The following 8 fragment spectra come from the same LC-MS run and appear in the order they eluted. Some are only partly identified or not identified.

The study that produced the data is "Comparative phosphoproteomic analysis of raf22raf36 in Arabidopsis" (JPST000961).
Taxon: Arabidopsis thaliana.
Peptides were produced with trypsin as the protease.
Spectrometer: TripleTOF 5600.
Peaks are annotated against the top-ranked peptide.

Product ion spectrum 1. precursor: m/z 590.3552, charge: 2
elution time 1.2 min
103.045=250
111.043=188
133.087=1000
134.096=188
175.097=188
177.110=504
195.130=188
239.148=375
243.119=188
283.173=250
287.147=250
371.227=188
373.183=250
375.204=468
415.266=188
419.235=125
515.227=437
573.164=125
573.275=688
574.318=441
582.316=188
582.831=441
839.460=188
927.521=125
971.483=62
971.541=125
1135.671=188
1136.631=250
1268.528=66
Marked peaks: none made
Peptide: unassigned

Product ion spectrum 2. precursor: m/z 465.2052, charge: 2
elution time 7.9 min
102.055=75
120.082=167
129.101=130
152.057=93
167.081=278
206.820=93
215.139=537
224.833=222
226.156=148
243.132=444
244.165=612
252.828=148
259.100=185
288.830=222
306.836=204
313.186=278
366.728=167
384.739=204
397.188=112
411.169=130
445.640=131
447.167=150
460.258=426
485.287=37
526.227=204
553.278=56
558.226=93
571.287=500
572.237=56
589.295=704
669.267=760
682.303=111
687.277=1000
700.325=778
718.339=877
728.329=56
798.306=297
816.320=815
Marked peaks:
| m/z | ion |
|---|---|
| 687.277 | y5 |
| 718.339 | y6-H3PO4 |
| 816.320 | y6 |
| 669.267 | y5-H2O |
| 589.295 | y5-H3PO4 |
| 244.165 | y2 |
| 215.139 | a2 |
| 243.132 | b2 |
| 460.258 | y4-H3PO4 |
| 798.306 | y6-H2O |
| 313.186 | y3-H3PO4 |
| 120.082 | immonium F |
| 226.156 | y2-H2O |
| 129.101 | y1-H2O |
| 411.169 | y3 |
| 558.226 | y4 |
| 102.055 | immonium E |
Peptide: LEEFS(ph)PK (firm, 98%)
Source protein: HEAT repeat-containing protein (ESP4, Q9M033) | Species: Arabidopsis thaliana

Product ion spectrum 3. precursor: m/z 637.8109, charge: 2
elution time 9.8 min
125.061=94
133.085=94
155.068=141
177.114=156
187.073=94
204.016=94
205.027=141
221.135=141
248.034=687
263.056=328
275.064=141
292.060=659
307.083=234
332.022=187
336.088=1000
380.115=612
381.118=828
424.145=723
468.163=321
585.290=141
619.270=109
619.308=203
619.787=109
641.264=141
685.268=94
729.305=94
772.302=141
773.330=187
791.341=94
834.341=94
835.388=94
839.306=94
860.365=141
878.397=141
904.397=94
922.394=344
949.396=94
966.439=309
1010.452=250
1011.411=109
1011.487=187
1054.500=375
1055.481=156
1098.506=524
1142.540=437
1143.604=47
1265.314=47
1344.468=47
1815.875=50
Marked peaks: none made
Peptide: unassigned

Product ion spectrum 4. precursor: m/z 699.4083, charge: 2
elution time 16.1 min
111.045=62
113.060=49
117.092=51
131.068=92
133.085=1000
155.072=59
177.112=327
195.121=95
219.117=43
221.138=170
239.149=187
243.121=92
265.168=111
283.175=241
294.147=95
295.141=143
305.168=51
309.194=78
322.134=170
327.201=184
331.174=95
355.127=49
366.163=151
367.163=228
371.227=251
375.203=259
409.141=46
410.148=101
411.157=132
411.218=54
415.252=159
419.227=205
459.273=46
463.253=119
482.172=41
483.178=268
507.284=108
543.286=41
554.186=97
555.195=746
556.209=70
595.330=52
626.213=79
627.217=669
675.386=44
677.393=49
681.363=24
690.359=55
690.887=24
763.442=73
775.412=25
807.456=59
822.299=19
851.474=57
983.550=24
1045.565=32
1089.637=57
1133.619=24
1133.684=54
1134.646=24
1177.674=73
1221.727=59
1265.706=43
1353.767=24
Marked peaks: none made
Peptide: no peptide assigned

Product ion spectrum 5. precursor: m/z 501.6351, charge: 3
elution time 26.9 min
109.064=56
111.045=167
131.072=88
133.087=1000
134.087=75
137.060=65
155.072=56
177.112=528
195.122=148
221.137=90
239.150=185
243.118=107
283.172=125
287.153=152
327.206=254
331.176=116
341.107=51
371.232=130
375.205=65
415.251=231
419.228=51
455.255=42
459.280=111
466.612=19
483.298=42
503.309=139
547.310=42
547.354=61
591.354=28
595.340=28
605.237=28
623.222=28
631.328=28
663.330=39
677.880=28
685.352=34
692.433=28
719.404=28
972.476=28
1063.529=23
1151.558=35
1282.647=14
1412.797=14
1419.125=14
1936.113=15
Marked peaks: none made
Peptide: none found

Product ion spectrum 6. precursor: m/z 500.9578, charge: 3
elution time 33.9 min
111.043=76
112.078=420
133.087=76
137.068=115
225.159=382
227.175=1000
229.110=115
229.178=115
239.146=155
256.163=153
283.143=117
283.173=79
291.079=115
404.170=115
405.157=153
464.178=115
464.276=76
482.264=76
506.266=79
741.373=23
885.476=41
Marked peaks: none made
Peptide: no reliable match

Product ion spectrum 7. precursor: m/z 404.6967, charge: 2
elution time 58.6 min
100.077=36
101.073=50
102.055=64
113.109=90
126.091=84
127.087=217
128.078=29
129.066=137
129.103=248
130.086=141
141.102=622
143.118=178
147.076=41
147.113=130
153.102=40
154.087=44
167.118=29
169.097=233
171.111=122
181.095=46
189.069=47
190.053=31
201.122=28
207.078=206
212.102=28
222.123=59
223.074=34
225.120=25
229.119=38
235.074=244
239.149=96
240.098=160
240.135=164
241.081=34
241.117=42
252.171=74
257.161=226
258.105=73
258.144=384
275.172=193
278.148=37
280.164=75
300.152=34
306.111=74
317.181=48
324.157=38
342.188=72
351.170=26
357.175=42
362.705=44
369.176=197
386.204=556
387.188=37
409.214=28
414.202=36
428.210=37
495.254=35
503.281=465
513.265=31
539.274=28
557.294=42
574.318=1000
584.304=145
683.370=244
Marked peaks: none made
Peptide: no reliable match

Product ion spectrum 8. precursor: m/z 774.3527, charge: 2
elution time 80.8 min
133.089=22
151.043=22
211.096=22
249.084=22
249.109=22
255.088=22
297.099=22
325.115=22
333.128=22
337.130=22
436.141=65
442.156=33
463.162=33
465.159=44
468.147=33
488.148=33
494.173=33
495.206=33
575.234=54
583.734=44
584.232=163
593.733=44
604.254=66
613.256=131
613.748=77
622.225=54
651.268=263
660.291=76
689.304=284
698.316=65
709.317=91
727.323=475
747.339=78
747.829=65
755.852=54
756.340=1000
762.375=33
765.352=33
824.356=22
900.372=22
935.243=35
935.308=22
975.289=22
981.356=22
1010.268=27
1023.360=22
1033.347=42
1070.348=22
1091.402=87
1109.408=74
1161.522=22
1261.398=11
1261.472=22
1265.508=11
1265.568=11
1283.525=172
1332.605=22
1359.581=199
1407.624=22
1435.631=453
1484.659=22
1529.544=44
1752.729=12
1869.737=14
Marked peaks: none made
Peptide: not identified